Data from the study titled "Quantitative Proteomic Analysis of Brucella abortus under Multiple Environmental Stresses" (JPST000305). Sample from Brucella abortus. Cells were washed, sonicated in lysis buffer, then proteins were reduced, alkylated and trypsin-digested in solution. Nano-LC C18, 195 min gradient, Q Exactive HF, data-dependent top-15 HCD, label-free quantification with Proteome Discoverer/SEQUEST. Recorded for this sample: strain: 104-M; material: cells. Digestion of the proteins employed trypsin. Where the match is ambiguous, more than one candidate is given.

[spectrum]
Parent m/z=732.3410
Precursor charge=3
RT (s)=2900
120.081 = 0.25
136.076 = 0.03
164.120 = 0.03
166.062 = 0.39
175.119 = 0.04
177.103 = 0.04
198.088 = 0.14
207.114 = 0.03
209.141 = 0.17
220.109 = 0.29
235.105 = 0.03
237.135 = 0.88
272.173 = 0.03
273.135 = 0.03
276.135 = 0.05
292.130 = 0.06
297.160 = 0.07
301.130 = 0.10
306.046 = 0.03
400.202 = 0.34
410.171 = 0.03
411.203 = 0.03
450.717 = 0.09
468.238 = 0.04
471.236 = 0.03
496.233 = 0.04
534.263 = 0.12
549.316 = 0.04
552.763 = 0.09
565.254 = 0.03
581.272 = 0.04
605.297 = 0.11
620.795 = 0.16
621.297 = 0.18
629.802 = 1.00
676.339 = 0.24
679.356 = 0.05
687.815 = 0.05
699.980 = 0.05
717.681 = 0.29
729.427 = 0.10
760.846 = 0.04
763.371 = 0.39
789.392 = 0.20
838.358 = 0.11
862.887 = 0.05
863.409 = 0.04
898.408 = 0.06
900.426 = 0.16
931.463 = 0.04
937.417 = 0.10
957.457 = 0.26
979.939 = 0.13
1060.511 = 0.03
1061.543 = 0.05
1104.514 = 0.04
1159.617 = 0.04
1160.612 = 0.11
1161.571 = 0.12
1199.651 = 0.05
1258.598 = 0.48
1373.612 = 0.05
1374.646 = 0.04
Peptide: VHYAGFFDPGFGHSAAGGTGSR - high
Formula: C99H135N29O29
Matched intensity: 70%
Residues the ladder does not order: V1-H2, G5-F6, G17-S21
Fragment matches: Imm-F 120.081, Imm-Y 136.076, y1 175.119, int(YA-CO) 207.114, a2 209.141, int(YA) 235.105, b2 237.135, int(HY-CO) 273.135, int(AGF) 276.135, int(YAG) 292.130, int(HY) 301.130, b3 400.202, int(FFD) 410.171, y10++ 450.717, b4 471.236, int(PGFGH) 496.233, y6 534.263, y12++ 552.763, y13++ 581.272, y7 605.297, y14-H2O++ 620.795, y14-NH3++ 621.297, y14++ 629.802, y8 676.339, y16++ 760.846, y9 763.371, y18++ 862.887, y19++ 898.408, y10 900.426, b8 937.417, y11 957.457, y20++ 979.939, y12 1104.514, y14 1258.598, y15 1373.612